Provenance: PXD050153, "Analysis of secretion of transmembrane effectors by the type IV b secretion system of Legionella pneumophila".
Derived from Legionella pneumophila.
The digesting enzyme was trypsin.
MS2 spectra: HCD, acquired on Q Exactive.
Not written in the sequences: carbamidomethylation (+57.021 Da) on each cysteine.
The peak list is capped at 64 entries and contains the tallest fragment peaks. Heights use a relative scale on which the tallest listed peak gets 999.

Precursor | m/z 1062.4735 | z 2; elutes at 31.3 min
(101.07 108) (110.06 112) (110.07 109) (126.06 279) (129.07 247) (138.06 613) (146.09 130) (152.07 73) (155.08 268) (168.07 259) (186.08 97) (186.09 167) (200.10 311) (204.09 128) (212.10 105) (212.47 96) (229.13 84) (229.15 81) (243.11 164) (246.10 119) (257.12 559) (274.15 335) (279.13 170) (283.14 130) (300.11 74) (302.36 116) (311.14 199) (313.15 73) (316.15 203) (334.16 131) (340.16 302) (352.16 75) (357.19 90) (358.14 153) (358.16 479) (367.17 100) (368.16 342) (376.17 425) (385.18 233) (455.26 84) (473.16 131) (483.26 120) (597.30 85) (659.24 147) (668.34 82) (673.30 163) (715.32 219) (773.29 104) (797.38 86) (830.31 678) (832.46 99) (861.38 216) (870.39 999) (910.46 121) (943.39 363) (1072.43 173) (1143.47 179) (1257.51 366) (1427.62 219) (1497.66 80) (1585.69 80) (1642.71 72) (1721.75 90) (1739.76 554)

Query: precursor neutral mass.
2122.932 Da; that is (m/z − 1.00728) times 2.

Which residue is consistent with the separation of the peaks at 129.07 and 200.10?
Delta = 71.03; match: alanine (A) (residue mass 71.04).

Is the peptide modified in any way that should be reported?
No reportable modification.

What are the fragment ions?
a2: 101.07
imm. H: 110.07
b2: 129.07
internal PG: 155.08
internal GQ: 186.09
b3: 200.10
internal PGG: 212.10
a4: 229.13
y2: 243.11
b4: 257.12
internal GQP: 283.14
internal PGGT: 313.15
internal GQPG: 340.16
a5: 357.19
y3: 358.14
b5-H2O: 367.17
b5-NH3: 368.16
b5: 385.18
y4: 473.16
internal PGGTGI: 483.26
y5: 659.24
y6: 773.29
y7: 830.31
y17-H2O++: 861.38
y17++: 870.39
y8: 943.39
y9: 1072.43
y10: 1143.47
y11: 1257.51
y13: 1427.62
y15: 1585.69
y16: 1642.71
y17-H2O: 1721.75
y17: 1739.76

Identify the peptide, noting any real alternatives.
GAAGQPGGTGINAEIGNWDDHS (confidence 0.99)

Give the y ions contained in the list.
y2, y3, y4, y5, y6, y7, y8, y9, y10, y11, y13, y15, y16 and y17.

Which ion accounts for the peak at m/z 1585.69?
The ion y15 accounts for m/z 1585.69: the last 15 residues (GTGINAEIGNWDDHS), charge 1+.

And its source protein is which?
Type II secretion system core protein G (gspG, A0AAN5Q898), residues 119 to 140; number of other genes with the same peptide: 1.

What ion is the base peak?
The peak at m/z 870.39 is assigned to y17++, which represents the last 17 residues (PGGTGINAEIGNWDDHS), charge 2+.